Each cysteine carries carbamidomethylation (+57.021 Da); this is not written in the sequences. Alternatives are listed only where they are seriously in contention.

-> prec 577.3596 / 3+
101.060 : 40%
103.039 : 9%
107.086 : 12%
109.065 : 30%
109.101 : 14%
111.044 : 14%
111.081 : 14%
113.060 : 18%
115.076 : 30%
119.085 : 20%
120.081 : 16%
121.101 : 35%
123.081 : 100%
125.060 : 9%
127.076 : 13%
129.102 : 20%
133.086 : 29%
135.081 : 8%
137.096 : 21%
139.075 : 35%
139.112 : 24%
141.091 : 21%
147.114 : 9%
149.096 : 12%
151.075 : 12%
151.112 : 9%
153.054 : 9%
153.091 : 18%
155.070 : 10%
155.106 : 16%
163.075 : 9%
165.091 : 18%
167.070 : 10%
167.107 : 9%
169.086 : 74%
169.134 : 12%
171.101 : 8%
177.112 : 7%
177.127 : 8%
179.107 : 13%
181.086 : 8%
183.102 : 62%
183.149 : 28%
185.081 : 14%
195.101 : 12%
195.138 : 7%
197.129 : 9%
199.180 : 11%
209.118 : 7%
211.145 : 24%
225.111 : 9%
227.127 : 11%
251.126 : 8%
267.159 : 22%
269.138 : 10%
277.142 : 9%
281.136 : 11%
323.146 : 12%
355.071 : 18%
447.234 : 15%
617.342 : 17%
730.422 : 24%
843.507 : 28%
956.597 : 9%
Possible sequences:
1) MTLVTALLILLRSASK	high
PTMs: none | Elemental formula: C78H144N20O21S | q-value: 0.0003 | Measured neutral mass: 1729.057 Da
Assignments: y1 at 147.11; b6 at 617.34; b7 at 730.42; b8 at 843.51; b9 at 956.60; y1-H2O at 129.10; y2-NH3^2 at 109.07

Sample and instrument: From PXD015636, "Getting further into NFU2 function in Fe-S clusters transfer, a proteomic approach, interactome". The sample under study is from Arabidopsis thaliana. Experimental condition: material: aerial tissues of seedlings; time: 2 weeks old; extract: anti-GFP co-immunoprecipitation after formaldehyde crosslinking. The protease used was trypsin. The peptides were measured on Q Exactive. Where isotope peaks gave a fragment's charge, it was converted to its singly charged m/z.